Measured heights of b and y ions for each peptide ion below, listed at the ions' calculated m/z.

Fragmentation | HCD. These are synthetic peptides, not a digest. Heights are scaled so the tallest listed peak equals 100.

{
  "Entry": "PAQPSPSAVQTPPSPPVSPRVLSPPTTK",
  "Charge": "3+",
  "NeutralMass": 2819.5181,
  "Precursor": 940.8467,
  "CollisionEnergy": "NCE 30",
  "mz": [147.113,169.097,248.160,297.156,349.208,372.219,394.208,446.261,481.241,543.314,578.293,591.846,630.346,689.906,736.362,738.433,743.430,781.949,830.475,835.431,879.001,929.525,963.489,993.555,1043.089,1064.537,1078.607,1095.652,1122.123,1170.650,1182.684,1214.166,1262.692,1281.753,1345.675,1378.805,1475.858,1562.890,1659.943,1756.996,1858.043,1986.102],
  "intensity": [5,25,9,78,1,2,5,6,12,34,2,2,5,4,8,35,1,7,11,8,100,15,4,5,5,6,3,5,2,11,5,2,16,1,1,9,19,4,10,21,3,2],
  "label": ["y1","b2","y2","b3","y3","y7^2+","b4","y4","b5","y5","b6","y11^2+","y6","y13^2+","b8","y14^2+","y7","y15^2+","y16^2+","b9","y17^2+","y18^2+","b10","y19^2+","y20^2+","b11","y21^2+","y10","y22^2+","y23^2+","y11","y24^2+","y25^2+","y12","b14","y13","y14","y15","y16","y17","y18","y19"]
}

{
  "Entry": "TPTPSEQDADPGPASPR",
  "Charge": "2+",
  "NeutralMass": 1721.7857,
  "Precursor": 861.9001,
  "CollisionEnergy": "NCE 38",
  "mz": [175.119,199.108,272.172,300.155,359.204,527.294,681.368,712.326,867.432,982.459,1110.517,1326.592,1423.645],
  "intensity": [2,14,3,3,2,3,100,3,4,4,3,5,7],
  "label": ["y1","b2","y2","b3","y3","y5","y7","y14^2+","y9","y10","y11","y13","y14"]
}

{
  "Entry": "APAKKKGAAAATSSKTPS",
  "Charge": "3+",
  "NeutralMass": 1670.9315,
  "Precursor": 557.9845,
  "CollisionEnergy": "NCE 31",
  "mz": [106.050,169.097,203.103,240.134,304.150,376.742,412.261,432.245,447.780,483.298,519.277,533.822,577.338,620.854,684.902,707.357,735.425,752.428,778.394,849.431,965.589],
  "intensity": [6,15,100,4,14,5,21,2,23,16,9,6,4,8,24,11,36,7,6,4,3],
  "label": ["y1","b2","y2","b3","y3","b8^2+","b9^2+","y4","b10^2+","b11^2+","y5","b12^2+","b13^2+","b14^2+","b15^2+","y7","b16^2+","y16^2+","y8","y9","b11"]
}

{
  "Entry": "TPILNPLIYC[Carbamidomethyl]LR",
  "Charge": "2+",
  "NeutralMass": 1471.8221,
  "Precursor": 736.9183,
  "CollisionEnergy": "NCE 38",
  "mz": [175.119,199.108,288.203,312.192,425.276,448.234,611.297,724.381,837.465,934.518,1048.561,1161.645,1274.729],
  "intensity": [55,38,8,44,11,10,20,18,8,100,55,40,15],
  "label": ["y1","b2","y2","b3","b4","y3","y4","y5","y6","y7","y8","y9","y10"]
}